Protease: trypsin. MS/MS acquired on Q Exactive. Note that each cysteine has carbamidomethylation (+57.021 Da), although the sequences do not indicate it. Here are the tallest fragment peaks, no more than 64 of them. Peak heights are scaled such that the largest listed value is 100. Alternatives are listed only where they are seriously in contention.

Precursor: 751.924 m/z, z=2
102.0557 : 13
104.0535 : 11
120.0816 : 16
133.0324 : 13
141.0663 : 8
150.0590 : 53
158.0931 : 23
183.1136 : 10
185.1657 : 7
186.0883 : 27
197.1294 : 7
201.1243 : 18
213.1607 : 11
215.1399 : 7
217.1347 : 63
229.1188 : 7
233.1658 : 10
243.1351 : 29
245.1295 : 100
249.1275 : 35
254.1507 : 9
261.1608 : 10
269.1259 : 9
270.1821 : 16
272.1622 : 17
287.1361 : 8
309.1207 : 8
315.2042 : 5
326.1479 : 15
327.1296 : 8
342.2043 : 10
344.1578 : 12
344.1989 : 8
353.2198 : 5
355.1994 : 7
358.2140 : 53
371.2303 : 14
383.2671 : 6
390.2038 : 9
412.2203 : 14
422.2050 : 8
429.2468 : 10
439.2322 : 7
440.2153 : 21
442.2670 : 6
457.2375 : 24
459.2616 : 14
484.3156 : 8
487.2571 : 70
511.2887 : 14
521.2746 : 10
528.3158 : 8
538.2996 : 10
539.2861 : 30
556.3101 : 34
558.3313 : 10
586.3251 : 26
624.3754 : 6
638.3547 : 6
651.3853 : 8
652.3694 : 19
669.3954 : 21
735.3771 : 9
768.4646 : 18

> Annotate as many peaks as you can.
150.0590,y1
249.1275,y2
735.3771,y6
186.0883,b2
287.1361,b3
344.1578,b4
457.2375,b5
556.3101,b6
669.3954,b7
768.4646,b8
269.1259,b3-H2O
326.1479,b4-H2O
327.1296,b4-NH3
439.2322,b5-H2O
440.2153,b5-NH3
538.2996,b6-H2O
539.2861,b6-NH3
651.3853,b7-H2O
652.3694,b7-NH3
158.0931,a2
429.2468,a5
528.3158,a6
254.1507,TGL-H2O internal
270.1821,GLV internal
272.1622,TGL internal
342.2043,LEV internal
344.1989,VPF internal
358.2140,PFL internal
371.2303,TGLV internal
383.2671,GLVI internal
390.2038,FLE internal
487.2571,PFLE internal
586.3251,PFLEV internal
102.0557,Imm-E
104.0535,Imm-M
120.0816,Imm-F

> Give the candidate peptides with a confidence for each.
NATGLVIVPFLEVM (firm, 99%)

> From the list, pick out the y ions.
y1, y2 and y6.

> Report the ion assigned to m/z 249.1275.
That's y2 at m/z 249.1275, in other words the last 2 residues (VM), charge 1+.